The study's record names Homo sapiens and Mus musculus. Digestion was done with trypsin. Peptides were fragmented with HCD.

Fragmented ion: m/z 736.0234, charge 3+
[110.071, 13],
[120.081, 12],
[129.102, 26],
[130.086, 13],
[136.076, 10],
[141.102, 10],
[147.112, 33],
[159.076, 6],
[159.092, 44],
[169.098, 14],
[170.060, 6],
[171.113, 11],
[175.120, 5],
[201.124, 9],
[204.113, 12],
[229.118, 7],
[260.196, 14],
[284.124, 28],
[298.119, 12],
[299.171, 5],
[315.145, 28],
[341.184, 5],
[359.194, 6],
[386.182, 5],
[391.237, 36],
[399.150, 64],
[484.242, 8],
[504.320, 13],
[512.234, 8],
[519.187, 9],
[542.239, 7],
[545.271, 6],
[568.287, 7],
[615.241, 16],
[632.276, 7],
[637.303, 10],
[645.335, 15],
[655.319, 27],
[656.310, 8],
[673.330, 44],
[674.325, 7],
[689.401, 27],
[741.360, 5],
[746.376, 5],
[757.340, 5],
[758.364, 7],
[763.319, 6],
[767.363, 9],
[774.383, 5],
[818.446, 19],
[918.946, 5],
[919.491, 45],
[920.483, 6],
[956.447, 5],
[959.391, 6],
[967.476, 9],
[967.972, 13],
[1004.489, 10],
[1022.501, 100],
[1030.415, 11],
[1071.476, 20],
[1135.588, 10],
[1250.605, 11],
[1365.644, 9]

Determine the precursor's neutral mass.
The value is 2205.048 Da, the product of (m/z − 1.00728) and 3.

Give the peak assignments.
y1-H2O	129.102
y1-NH3	130.086
int PA-CO	141.102
y1	147.112
int AS	159.076
immonium W	159.092
int PA	169.098
int SL	201.124
int DL	229.118
y2	260.196
int PAD	284.124
b2-NH3	298.119
int NAI	299.171
b2	315.145
int ASSL	359.194
b3	386.182
y3	391.237
int PADD	399.150
y4	504.320
int PADDL	512.234
b5-H2O	542.239
int PADDLC	615.241
a6	645.335
b6-H2O	655.319
b6-NH3	656.310
b6	673.330
y6	689.401
y14-H2O²⁺	758.364
y14²⁺	767.363
y7	818.446
y8	919.491
b9	956.447
y9-H2O	1004.489
y9	1022.501
b10	1071.476
y10	1135.588
y11	1250.605
y12	1365.644

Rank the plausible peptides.
WQASSLPADDLCTENAIMLK
Reliability: very high
Alternatives: -

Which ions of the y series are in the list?
y1, y2, y3, y4, y6, y7, y8, y9, y10, y11, y12 and y14.